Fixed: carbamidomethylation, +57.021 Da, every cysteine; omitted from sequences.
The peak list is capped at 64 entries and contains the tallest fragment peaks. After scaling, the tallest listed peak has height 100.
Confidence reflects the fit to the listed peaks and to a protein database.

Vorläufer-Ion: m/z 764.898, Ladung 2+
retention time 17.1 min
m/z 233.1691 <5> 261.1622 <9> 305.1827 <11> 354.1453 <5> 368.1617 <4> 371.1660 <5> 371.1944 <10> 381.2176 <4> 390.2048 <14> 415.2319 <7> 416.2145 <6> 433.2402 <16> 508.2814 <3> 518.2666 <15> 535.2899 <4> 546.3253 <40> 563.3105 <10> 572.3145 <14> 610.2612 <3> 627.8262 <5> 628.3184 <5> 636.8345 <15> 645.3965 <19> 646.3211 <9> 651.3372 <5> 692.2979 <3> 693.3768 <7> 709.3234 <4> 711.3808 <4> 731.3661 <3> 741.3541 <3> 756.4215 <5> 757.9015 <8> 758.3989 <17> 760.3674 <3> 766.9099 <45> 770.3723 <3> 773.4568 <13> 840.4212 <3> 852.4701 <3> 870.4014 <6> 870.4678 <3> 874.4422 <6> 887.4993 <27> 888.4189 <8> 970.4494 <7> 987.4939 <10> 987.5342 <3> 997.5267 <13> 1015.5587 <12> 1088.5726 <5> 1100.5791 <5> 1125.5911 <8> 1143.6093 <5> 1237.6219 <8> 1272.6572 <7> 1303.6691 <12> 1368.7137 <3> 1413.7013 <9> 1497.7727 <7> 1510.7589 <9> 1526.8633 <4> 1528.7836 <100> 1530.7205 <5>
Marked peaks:
- p, 1528.7836
- y4, 518.2666
- y11, 1303.6691
- y12-H2O, 1413.7013
- y7, 874.4422
- y9, 1088.5726
- y3, 381.2176
- y8, 987.5342
- b7, 770.3723
Putative IDs:
1. PQNTTIDQIHYAK	medium
Neutral mass: 1527.781 Da

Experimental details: The digest was prepared with trypsin. The instrument used was timsTOF Pro.